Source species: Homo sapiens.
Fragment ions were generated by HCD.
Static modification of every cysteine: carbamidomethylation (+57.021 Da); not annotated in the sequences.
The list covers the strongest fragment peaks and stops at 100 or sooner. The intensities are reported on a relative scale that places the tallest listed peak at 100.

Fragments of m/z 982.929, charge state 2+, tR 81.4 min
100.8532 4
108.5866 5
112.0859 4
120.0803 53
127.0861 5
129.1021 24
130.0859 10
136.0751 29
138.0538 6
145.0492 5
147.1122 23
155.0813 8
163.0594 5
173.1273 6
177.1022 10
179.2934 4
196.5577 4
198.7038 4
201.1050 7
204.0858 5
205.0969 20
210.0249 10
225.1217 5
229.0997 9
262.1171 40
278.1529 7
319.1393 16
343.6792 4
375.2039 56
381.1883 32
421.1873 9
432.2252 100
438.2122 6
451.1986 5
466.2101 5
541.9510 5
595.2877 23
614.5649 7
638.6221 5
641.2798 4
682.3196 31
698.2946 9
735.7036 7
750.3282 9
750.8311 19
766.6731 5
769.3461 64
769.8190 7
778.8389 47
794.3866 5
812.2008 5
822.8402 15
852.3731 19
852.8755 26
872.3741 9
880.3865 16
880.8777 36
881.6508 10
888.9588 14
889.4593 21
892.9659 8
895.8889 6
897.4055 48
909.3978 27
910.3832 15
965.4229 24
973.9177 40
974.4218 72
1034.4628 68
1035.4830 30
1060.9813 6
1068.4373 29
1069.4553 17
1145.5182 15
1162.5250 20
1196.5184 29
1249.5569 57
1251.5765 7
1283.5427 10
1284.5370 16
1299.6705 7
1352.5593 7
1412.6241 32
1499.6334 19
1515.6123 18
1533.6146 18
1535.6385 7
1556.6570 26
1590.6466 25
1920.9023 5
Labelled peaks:
120.0803 → immonium F
127.0861 → int(GP-CO)
129.1021 → y1-H2O
130.0859 → y1-NH3
136.0751 → immonium Y
147.1122 → y1
155.0813 → int(GP)
177.1022 → a2
201.1050 → int(PM-CO)
205.0969 → b2
229.0997 → int(PM)
262.1171 → b3
278.1529 → y2
319.1393 → int(GGFG)
375.2039 → y3
432.2252 → y4
438.2122 → a5
466.2101 → b5
595.2877 → y5
682.3196 → y6
698.2946 → b7-H2O
750.3282 → y13++
769.3461 → y7
769.8190 → y14-H2O++
778.8389 → y14++
852.3731 → y15++
852.8755 → y15++ iso1
872.3741 → y16-NH3++
880.3865 → y8-NH3
880.8777 → y16++
897.4055 → y8
909.3978 → y17++
973.9177 → parent-H2O++
974.4218 → parent-NH3++
1034.4628 → y9
1068.4373 → b10
1145.5182 → y10-NH3
1162.5250 → y10
1196.5184 → b11
1249.5569 → y11
1283.5427 → b12
1352.5593 → b13-H2O
1412.6241 → y12
1499.6334 → y13
1515.6123 → b14-H2O
1533.6146 → b14
1556.6570 → y14
1590.6466 → b15
Candidate: FGGFGSYSQHQSSYGPMK
Confidence in the match: 99%
Explained intensity: 77%
Bond coverage: 17 of 17
From protein: Heterogeneous nuclear ribonucleoprotein A0 (HNRNPA0, Q13151)
Residues: 252-269
Organism: Homo sapiens
Neutral mass: 1963.843 Da